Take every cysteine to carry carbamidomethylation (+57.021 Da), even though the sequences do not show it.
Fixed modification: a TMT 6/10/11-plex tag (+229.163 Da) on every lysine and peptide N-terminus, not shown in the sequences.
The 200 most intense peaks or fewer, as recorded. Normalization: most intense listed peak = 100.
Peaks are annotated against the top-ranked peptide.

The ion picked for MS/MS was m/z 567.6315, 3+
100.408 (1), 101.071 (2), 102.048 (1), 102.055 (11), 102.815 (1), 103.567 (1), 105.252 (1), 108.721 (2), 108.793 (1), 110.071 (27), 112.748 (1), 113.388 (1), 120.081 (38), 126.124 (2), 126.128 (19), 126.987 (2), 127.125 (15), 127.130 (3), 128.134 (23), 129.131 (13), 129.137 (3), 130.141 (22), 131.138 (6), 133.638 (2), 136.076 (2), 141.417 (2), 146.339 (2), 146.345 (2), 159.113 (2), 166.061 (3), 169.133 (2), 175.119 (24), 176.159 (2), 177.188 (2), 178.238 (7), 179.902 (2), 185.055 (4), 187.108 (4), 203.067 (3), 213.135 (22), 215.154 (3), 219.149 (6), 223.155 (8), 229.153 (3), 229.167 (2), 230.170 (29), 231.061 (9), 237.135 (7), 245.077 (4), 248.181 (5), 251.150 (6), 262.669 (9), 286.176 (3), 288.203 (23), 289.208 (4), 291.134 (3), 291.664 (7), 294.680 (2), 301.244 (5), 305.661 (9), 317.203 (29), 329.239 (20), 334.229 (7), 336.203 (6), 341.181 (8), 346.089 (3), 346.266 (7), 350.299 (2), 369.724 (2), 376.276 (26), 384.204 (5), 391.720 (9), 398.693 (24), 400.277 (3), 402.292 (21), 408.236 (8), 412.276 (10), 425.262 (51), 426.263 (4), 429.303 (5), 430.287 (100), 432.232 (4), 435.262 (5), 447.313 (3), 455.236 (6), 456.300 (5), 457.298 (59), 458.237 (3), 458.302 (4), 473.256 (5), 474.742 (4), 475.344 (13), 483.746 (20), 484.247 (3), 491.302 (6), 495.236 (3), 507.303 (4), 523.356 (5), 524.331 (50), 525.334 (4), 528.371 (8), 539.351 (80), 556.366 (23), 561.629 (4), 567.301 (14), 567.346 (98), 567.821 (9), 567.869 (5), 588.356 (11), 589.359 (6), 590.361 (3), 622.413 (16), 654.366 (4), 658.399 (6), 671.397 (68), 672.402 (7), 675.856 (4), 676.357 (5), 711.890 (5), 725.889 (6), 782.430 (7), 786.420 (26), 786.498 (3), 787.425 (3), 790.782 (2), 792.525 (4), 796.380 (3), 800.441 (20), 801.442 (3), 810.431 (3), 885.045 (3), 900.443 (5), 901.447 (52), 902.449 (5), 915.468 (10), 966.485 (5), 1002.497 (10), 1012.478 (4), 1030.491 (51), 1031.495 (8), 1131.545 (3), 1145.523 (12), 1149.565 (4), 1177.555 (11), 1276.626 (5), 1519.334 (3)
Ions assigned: b4 = 671.397, b2 = 457.298, b6 = 901.447, b7 = 1030.491, y3 = 425.262, y4 = 524.331, Imm-F = 120.081, intact tag = 230.170, Imm-H = 110.071, b5 = 786.420, y1 = 175.119, b3 = 556.366, reporter = 128.134, y2 = 288.203, reporter = 130.141, y3++ = 213.135, b1 = 329.239, y6 = 800.441, reporter = 126.128, reporter = 127.125, reporter = 129.131, y9 = 1145.523, Imm-E = 102.055, b8 = 1177.555, y7 = 915.468, a7 = 1002.497, internal-DD = 231.061, y4++ = 262.669, y6-H2O++ = 391.720, b7 iso1 = 1031.495, internal-HI-CO = 223.155, y3-NH3 = 408.236, a3 = 528.371, y6-H2O = 782.430, internal-VH = 237.135, b4 iso1 = 672.402, reporter = 131.138, internal-HI = 251.150, y5++ = 336.203, internal-FVH = 384.204, a2 = 429.303, b9 = 1276.626, b6 iso1 = 902.449, a1 = 301.244, a8 = 1149.565, y4 iso1 = 525.334, b4-NH3 = 654.366, internal-DE = 245.077, y3 iso1 = 426.263, b7-H2O = 1012.478, y4-NH3 = 507.303, prec-H2O+++ = 561.629, y2 iso1 = 289.208, b2 iso1 = 458.302, internal-DD-CO = 203.067, internal-DDD = 346.089, y7++ = 458.237, y6 iso1 = 801.442, reporter = 129.137, reporter = 127.130, b5 iso1 = 787.425, reporter = 126.124, Imm-Q = 101.071
ID: VQVDDDEFVHIR
Est. probability: 99%
PTMs: only the fixed ones; Chemical formula: C72[13C]4H118N19[15N]O24; Precursor mass error: -0.3 ppm; Intensity explained: 56%; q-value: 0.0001; Organism: Felis catus; Measured neutral mass: 1699.873 Da; Order not fixed by the main ion series: none

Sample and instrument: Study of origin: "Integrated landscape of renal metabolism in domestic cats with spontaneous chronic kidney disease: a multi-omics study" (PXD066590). The sample derives from Felis catus. The sample: material: kidney medulla. Digestion of the proteins employed trypsin. MS instrument: Orbitrap Fusion Lumos.